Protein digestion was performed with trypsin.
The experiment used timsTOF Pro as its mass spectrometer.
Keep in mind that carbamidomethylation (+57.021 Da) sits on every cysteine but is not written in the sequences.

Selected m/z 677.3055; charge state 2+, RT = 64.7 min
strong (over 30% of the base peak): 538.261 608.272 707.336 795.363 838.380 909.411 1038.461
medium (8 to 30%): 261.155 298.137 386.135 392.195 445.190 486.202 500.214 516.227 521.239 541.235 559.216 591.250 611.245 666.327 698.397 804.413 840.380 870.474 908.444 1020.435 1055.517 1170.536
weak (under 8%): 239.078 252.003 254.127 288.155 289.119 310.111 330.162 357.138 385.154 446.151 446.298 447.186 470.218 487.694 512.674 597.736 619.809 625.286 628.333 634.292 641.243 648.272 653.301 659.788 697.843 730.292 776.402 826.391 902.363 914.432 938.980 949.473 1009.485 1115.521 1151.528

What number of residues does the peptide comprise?
Residue count: 12.

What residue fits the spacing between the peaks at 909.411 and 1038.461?
The gap comes to 129.050. The residue that fits is glutamate (E), residue mass 129.043.

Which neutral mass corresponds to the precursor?
From (m/z − 1.00728) × 2 we get 1352.596 Da.

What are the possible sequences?
DSIEAMVSEMNK, probability 0.99

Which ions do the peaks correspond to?
261.16 y2, 288.16 a3, 298.14 b3-H2O, 330.16 SIE internal, 392.20 y3, 445.19 b4, 516.23 b5, 521.24 y4, 591.25 y5-NH3, 608.27 y5, 707.34 y6, 838.38 y7, 909.41 y8, 1020.44 y9-H2O, 1038.46 y9, 1151.53 y10
Probably co-isolated: ALDFIEQAYER [z=2] - 538.26 y4, 795.36 y6, 908.44 y7, 1055.52 y8, 1170.54 y9